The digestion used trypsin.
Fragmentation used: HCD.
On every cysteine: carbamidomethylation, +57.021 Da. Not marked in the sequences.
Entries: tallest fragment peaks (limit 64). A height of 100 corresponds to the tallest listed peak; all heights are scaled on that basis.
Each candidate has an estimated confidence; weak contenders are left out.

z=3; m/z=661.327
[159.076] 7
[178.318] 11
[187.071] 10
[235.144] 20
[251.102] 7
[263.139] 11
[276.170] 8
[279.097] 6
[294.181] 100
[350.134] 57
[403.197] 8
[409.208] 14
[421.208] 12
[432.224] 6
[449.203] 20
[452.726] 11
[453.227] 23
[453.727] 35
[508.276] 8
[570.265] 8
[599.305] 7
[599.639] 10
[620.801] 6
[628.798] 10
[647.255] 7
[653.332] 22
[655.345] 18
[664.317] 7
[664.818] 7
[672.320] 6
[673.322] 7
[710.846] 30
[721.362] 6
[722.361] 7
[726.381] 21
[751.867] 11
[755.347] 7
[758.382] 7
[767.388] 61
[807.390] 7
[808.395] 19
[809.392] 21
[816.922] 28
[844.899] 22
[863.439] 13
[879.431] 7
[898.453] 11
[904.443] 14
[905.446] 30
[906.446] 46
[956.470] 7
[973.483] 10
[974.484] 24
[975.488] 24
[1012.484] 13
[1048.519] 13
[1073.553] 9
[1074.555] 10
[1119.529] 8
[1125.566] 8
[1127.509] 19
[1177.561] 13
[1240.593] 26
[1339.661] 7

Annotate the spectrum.
ion	m/z
a2	159.076
b2	187.071
int YV-CO	235.144
int DY-CO	251.102
int YV	263.139
y2-H2O	276.170
int DY	279.097
y2	294.181
b3	350.134
y3	409.208
a4	421.208
y7 2+	432.224
b4	449.203
y4	508.276
y15 3+	599.305
y15 3+ isotope	599.639
b11 2+	628.798
y11 2+	653.332
y5	655.345
b12 2+	664.317
b12 2+ isotope	664.818
y12 2+	710.846
y6	726.381
y13-H2O 2+	758.382
y13 2+	767.388
y14 2+	816.922
b15 2+	844.899
y7	863.439
y15 2+	898.453
y8-H2O	973.483
y9	1048.519
b10	1119.529
y10	1177.561

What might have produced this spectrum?
ADYVIDKEGQHAFVDFK (0.99)